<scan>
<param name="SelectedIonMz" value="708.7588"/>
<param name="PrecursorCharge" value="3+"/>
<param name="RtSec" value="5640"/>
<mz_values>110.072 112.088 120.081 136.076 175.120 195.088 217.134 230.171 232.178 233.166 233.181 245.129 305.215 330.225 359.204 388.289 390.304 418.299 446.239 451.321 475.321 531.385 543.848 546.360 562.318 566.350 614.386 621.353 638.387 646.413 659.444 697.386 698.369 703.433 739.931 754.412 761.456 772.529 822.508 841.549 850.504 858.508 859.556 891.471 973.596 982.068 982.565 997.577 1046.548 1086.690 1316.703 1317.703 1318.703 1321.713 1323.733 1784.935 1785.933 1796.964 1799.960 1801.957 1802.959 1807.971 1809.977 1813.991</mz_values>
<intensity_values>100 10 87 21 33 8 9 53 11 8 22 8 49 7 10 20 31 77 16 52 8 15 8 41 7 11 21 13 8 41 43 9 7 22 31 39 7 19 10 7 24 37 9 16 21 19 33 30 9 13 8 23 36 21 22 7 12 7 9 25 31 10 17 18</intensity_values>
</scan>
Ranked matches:
#1 [+304.2071]-LLDGFFIRPFYK[+304.2071] (prob. 99%)
PTMs: a TMTpro tag on the N-terminus and a TMTpro tag on K12
Chemical formula: C93[13C]14H160N18[15N]4O22
Share of listed intensity explained: 39%
Backbone bonds with an ion: 10 of 11
Order not shown by the fragments: I7-R8
Peak labels:
112.088 → R-NH3 immonium
120.081 → F immonium
136.076 → Y immonium
305.215 → whole tag
390.304 → a1
418.299 → b1
451.321 → y1
531.385 → b2
614.386 → y2
646.413 → b3
703.433 → b4
739.931 → y9^2
761.456 → y3
822.508 → a5
850.504 → b5
858.508 → y4
997.577 → b6

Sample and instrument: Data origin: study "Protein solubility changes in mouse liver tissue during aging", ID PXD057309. Sample origin: Mus musculus. Recorded for this sample: run type: fraction series; material: liver; fraction: 40. The protease here was trypsin. Precursors were fragmented using HCD; instrument: Orbitrap Exploris 480.